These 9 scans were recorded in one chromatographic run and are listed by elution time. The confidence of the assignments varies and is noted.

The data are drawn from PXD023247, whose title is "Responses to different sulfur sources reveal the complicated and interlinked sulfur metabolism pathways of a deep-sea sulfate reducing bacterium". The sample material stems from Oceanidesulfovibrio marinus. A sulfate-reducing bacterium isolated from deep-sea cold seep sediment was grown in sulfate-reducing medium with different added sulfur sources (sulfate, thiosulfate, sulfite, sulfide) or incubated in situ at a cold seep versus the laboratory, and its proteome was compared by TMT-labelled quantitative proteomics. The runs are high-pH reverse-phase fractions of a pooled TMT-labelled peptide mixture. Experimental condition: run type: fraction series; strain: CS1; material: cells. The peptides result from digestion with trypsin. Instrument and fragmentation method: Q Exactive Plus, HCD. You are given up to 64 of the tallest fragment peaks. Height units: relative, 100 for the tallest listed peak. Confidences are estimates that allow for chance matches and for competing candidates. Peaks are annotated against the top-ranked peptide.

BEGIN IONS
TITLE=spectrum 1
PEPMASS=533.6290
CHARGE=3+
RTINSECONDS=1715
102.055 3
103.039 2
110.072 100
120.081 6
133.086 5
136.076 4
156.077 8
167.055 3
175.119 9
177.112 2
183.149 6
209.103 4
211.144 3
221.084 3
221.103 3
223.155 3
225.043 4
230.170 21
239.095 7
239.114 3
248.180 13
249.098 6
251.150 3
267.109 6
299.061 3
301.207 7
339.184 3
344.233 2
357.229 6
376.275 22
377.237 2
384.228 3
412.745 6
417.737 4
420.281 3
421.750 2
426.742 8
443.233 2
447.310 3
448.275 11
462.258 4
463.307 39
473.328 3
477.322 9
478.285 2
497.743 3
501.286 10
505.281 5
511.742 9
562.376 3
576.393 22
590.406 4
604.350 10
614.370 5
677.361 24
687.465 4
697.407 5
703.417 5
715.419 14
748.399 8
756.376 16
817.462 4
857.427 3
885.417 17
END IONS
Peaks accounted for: 376.275: y1 +K[+229.1629]; 463.307: y2 +S; 576.393: y3 +L; 357.229: y4++ +H; 421.750: y5++ +E; 377.237: b1 +[+229.1629]-F; 478.285: b2 +T; 756.376: b4 +YD; 885.417: b5 +E; 511.742: b6++ +H; 412.745: y5-H2O++; 857.427: a5; 223.155: internal-HL-CO; 239.114: internal-EH-CO; 249.098: internal-EH-H2O; 251.150: internal-HL; 267.109: internal-EH; 102.055: imm. E; 110.072: imm. H; 120.081: imm. F; 136.076: imm. Y; 230.170: tag ion
Candidate sequences:
1. [+229.1629]-FTYDEHLSK[+229.1629] at M+1 99%
From protein: Valine--tRNA ligase (valS, A0ABX6NJ08)
Species: Oceanidesulfovibrio marinus
Precursor neutral mass: 1597.865 Da (M+1 peak)

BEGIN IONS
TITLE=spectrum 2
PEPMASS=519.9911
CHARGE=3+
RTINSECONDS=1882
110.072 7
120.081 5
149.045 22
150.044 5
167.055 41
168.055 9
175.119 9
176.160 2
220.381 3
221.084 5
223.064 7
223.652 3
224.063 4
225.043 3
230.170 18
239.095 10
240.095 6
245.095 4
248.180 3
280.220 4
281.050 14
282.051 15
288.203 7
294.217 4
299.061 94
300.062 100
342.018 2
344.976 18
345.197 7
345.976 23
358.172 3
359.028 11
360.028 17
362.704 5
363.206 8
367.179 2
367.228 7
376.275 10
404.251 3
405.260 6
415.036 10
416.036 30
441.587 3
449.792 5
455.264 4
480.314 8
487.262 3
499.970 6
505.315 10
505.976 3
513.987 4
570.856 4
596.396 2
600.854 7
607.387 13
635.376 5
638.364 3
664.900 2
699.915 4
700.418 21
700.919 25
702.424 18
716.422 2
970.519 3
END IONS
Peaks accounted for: 175.119: y1 +R; 288.203: y2 +L; 970.519: y8; 294.217: b1++ +[+229.1629]-K[+229.1629]; 449.792: b4++ +PVD; 570.856: b6++ +LE; 635.376: b7++ +E; 230.170: tag ion
Candidate sequences:
1. [+229.1629]-K[+229.1629]PVDLEELR at M+1 25%
Precursor neutral mass: 1556.951 Da (M+1 peak)

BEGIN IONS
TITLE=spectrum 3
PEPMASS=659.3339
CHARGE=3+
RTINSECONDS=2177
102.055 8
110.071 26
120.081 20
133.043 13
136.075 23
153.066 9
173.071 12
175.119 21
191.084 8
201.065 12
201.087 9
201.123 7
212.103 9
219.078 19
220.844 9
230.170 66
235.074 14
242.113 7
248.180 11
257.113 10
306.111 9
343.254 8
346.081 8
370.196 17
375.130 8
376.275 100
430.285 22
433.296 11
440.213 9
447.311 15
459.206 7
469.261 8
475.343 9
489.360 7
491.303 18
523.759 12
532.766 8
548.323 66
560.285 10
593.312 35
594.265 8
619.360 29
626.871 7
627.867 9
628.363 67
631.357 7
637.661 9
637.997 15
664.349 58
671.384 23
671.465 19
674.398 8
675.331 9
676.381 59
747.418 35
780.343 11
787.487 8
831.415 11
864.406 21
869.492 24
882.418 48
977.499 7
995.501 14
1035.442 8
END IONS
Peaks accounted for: -
Candidate sequences: not identified
Precursor neutral mass: 1974.980 Da

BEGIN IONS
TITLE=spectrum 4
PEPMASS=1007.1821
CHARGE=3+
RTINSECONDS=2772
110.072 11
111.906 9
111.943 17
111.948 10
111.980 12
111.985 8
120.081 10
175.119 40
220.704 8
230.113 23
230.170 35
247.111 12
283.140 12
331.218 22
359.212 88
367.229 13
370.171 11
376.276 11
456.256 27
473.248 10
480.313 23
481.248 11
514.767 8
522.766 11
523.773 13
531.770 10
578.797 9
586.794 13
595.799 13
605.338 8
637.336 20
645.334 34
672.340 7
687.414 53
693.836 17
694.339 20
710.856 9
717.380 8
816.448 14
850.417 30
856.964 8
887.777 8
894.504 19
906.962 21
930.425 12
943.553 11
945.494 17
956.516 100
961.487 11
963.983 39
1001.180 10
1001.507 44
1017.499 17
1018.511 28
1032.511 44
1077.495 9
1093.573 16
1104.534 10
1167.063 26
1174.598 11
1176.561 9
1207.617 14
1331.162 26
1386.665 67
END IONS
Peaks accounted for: 175.119: y1 +R; 456.256: y4 +PSP; 1017.499: y9; 1104.534: y10 +S; 1386.665: y13 +PGQ; 693.836: y13++; 717.380: b5; 816.448: b6 +V; 945.494: b7 +E; 1174.598: b9 +TQ; 230.170: tag ion; 694.339: y13++ isotope; 1018.511: y9 isotope
Candidate sequences:
1. [+229.1629]-IAGDMVETQVM[+15.9949]VLPGQSPATYEPSPR at M+1 90%
Precursor neutral mass: 3018.524 Da (M+1 peak)

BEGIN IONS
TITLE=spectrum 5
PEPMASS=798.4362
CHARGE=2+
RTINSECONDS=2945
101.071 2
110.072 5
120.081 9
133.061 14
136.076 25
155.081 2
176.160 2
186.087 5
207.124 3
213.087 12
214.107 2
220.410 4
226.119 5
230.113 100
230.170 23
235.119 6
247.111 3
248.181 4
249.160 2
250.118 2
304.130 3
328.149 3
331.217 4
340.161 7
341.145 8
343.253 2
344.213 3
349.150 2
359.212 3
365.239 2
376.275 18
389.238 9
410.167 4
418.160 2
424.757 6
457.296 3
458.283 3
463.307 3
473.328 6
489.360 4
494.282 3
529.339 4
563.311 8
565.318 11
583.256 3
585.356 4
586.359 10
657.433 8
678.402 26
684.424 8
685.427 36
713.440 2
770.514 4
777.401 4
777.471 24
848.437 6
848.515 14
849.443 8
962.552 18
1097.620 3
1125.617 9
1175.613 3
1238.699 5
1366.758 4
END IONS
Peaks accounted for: 133.061: y1 +N; 230.113: y2 +P; 331.217: b1 +[+229.1629]-T; 494.282: b2 +Y; 565.318: b3 +A; 678.402: b4 +L; 777.471: b5 +V; 848.515: b6 +A; 962.552: b7 +N; 1125.617: b8 +Y; 1238.699: b9 +L; 1366.758: b10 +Q; 213.087: y2-NH3; 340.161: y3-H2O; 341.145: y3-NH3; 1097.620: a8; 186.087: internal-AN; 226.119: internal-QP; 349.150: internal-ANY; 101.071: imm. Q; 136.076: imm. Y; 230.170: tag ion
Candidate sequences:
1. [+229.1629]-TYALVANYLQPN 99%
Precursor neutral mass: 1594.858 Da

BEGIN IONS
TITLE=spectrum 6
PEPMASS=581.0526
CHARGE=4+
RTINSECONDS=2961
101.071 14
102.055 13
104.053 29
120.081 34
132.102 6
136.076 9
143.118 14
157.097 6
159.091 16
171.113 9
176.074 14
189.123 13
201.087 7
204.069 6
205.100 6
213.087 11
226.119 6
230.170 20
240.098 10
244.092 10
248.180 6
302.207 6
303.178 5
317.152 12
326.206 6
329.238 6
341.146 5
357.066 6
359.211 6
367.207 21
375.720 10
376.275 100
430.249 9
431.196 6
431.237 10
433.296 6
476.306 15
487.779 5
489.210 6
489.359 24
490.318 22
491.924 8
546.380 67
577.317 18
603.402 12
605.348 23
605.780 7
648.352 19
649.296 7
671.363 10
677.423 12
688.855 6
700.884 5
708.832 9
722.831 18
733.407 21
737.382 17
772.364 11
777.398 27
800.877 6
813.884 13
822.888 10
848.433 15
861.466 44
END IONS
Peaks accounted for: 376.275: y1 +K[+229.1629]; 489.359: y2 +I; 546.380: y3 +G; 677.423: y4 +M; 688.855: y10++; 737.382: y11++ +P; 359.211: b1 +[+229.1629]-E; 430.249: b2 +A; 577.317: b3 +F; 648.352: b4 +A; 777.398: b5 +E; 848.433: b6 +A; 143.118: internal-GI-CO; 171.113: internal-GI; 201.087: internal-AE; 226.119: internal-PQ; 101.071: imm. Q; 102.055: imm. E; 104.053: imm. M; 120.081: imm. F; 230.170: tag ion
Candidate sequences:
1. [+229.1629]-EAFAEAPQDSFVTMGIK[+229.1629] with a sodium ion in place of a proton (+21.982 Da) (unlocalised) 90%
From protein: DUF4198 domain-containing protein (DQK91_18590, A0A6P1ZCS2)
Species: Oceanidesulfovibrio marinus
Precursor neutral mass: 2320.181 Da

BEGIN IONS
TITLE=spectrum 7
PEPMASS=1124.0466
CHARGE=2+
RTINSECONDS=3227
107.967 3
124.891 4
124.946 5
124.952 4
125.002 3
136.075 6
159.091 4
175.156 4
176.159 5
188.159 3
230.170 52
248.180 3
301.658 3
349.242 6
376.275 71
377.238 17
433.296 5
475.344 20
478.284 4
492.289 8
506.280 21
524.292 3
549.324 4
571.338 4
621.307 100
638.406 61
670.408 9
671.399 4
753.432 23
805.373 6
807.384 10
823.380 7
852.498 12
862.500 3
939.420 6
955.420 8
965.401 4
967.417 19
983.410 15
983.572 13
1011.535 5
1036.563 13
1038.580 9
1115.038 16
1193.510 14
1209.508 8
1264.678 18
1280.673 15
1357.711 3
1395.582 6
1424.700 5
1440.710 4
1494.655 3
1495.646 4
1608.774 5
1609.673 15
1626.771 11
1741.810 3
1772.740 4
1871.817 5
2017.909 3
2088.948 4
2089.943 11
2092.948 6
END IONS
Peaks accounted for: 376.275: y1 +K[+229.1629]; 475.344: y2 +V; 638.406: y3 +Y; 753.432: y4 +D; 852.498: y5 +V; 1038.580: y6 +W; 1264.678: y8 +PE; 1424.700: y9 +C[+57.0215]; 1626.771: y10 +W[+15.9949]; 1741.810: y11 +D; 377.238: b1 +[+229.1629]-F; 506.280: b2 +E; 621.307: b3 +D; 823.380: b4 +W[+15.9949]; 983.410: b5 +C[+57.0215]; 1209.508: b7 +PE; 1395.582: b8 +W; 1494.655: b9 +V; 1609.673: b10 +D; 1772.740: b11 +Y; 1871.817: b12 +V; 1608.774: y10-H2O; 805.373: b4-H2O; 965.401: b5-H2O; 349.242: a1; 478.284: a2; 955.420: a5; 1115.038: precursor-H2O++; 136.075: imm. Y; 159.091: imm. W; 230.170: tag ion; 1495.646: b9 isotope
Candidate sequences:
1. [+229.1629]-FEDW[+15.9949]C[+57.0215]PEWVDYVK[+229.1629] 75%
Precursor neutral mass: 2246.079 Da

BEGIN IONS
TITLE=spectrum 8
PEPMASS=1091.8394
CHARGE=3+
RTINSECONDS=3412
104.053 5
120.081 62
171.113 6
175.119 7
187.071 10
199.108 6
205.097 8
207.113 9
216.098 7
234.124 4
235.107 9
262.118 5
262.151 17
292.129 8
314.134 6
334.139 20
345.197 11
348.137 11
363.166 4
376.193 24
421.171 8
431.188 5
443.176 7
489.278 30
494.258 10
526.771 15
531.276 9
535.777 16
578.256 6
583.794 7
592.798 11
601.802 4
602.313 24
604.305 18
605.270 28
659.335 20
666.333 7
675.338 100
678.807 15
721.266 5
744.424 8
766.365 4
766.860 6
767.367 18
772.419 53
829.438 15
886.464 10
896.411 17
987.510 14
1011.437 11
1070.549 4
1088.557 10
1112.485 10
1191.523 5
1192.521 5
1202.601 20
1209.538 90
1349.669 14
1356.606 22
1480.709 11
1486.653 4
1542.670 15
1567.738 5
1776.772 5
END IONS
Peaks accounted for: 175.119: y1 +R; 262.151: y2 +S; 376.193: y3 +N; 489.278: y4 +L; 604.305: y5 +D; 767.367: y6 +Y; 896.411: y7 +E; 1011.437: y8 +D; 1112.485: y9 +T; 1209.538: y10 +P; 605.270: y10++; 1356.606: y11 +F; 678.807: y11++; 1542.670: y13 +GE; 1776.772: y15 +SF; 345.197: b1 +[+229.1629]-D; 531.276: b2 +W; 602.313: b3 +A; 659.335: b4 +G; 772.419: b5 +I; 829.438: b6 +G; 886.464: b7 +G; 987.510: b8 +T; 1088.557: b9 +T; 1202.601: b10 +N; 1349.669: b11 +F; 1191.523: y10-H2O; 1192.521: y10-NH3; 1070.549: b9-H2O; 744.424: a5; 171.113: internal-GI; 187.071: internal-GE; 199.108: internal-PT; 205.097: internal-FG; 207.113: internal-SF-CO; 216.098: internal-TN; 234.124: internal-NF-CO; 235.107: internal-SF; 262.118: internal-NF; 292.129: internal-SFG; 314.134: internal-PTD; 334.139: internal-FGE; 363.166: internal-TNF; 421.171: internal-SFGE; 443.176: internal-PTDE; 721.266: internal-PTDEYD; 104.053: imm. M; 120.081: imm. F
Candidate sequences:
1. [+229.1629]-DWAGIGGTTNFM[+15.9949]SFGEFPTDEYDLNSR at M+1 90%
From protein: Periplasmic [NiFe] hydrogenase large subunit (DQK91_07035, A0A6P1ZIP9)
Species: Oceanidesulfovibrio marinus
Precursor neutral mass: 3272.496 Da (M+1 peak)

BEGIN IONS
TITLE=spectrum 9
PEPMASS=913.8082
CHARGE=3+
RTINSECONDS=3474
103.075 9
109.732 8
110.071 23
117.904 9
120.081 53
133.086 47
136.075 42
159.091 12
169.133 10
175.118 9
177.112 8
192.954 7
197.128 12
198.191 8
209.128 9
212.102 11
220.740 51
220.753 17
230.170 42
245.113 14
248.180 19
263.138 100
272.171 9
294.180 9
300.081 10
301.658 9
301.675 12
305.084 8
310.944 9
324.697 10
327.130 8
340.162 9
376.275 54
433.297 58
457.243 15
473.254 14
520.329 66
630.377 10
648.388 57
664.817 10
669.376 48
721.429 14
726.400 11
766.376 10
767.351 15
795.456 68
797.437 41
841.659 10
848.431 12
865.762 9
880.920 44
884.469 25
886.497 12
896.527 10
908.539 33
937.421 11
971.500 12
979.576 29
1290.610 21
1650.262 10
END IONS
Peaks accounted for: 376.275: y1 +K[+229.1629]; 433.297: y2 +G; 520.329: y3 +S; 648.388: y4 +Q; 324.697: y4++; 795.456: y5 +F; 908.539: y6 +L; 979.576: y7 +A; 473.254: b3 +[+229.1629]-DAG; 669.376: b5 +PV; 726.400: b6 +G; 797.437: b7 +A; 884.469: b8 +S; 971.500: b9 +S; 1290.610: b12 +N[+0.9840]GF; 630.377: y4-H2O; 169.133: internal-PV-CO; 197.128: internal-PV; 120.081: imm. F; 230.170: tag ion
Candidate sequences:
1. [+229.1629]-DAGPVGASSN[+0.9840]GFNENLALFQSGK[+229.1629] 90%
Precursor neutral mass: 2738.403 Da